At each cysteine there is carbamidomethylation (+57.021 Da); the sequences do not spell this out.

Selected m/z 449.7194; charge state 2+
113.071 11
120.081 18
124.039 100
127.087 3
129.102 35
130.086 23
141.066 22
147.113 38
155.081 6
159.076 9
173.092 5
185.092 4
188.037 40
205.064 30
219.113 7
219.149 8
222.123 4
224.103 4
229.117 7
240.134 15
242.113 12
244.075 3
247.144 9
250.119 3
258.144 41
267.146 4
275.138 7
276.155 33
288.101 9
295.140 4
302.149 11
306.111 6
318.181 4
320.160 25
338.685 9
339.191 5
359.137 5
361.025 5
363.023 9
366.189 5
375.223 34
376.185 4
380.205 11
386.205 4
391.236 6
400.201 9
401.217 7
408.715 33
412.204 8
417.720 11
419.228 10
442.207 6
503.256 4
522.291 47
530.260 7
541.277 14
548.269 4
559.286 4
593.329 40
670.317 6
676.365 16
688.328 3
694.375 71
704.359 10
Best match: GM[Oxidation]TAFVEK
ID confidence: secure
Modified residues: oxidation on M2
Formula: C39H63N9O13S
Theoretical neutral mass: 897.4266 Da
Precursor mass error: -2.6 ppm
Share of listed intensity explained: 63%
Cleavages seen: 6 of 7
Neutral mass: 897.424 Da
Residues the ladder does not order: G1-M2
Assigned peaks:
113.071 11 ?
120.081 18 Imm-F
124.039 100 ?
127.087 3 ?
129.102 35 y1-H2O
130.086 23 y1-NH3
141.066 22 b2-CH4SO
147.113 38 y1
155.081 6 TA-H2O internal
159.076 9 ?
173.092 5 TA internal
185.092 4 ?
188.037 40 ?
205.064 30 b2
219.113 7 AF internal
219.149 8 FV-CO internal
222.123 4 ?
224.103 4 ?
229.117 7 VE internal
240.134 15 ?
242.113 12 b3-CH4SO
244.075 3 ?
247.144 9 FV internal
250.119 3 ?
258.144 41 y2-H2O
267.146 4 ?
275.138 7 ?
276.155 33 y2
288.101 9 b3-H2O
295.140 4 ?
302.149 11 TAF-H2O internal
306.111 6 b3
318.181 4 AFV internal
320.160 25 TAF internal
338.685 9 y6-H2O++
339.191 5 ?
359.137 5 b4-H2O
361.025 5 ?
363.023 9 ?
366.189 5 ?
375.223 34 y3
376.185 4 FVE internal
380.205 11 ?
386.205 4 ?
391.236 6 ?
400.201 9 ?
401.217 7 ?
408.715 33 ?
412.204 8 y7-H2O++
417.720 11 p-CH4SO++
419.228 10 TAFV internal
442.207 6 ?
503.256 4 ?
522.291 47 y4
530.260 7 ?
541.277 14 ?
548.269 4 ?
559.286 4 b6-CH4SO
593.329 40 y5
670.317 6 ?
676.365 16 y6-H2O
688.328 3 b7-CH4SO
694.375 71 y6
704.359 10 ?

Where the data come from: Sample organism: Homo sapiens. These are HCD spectra.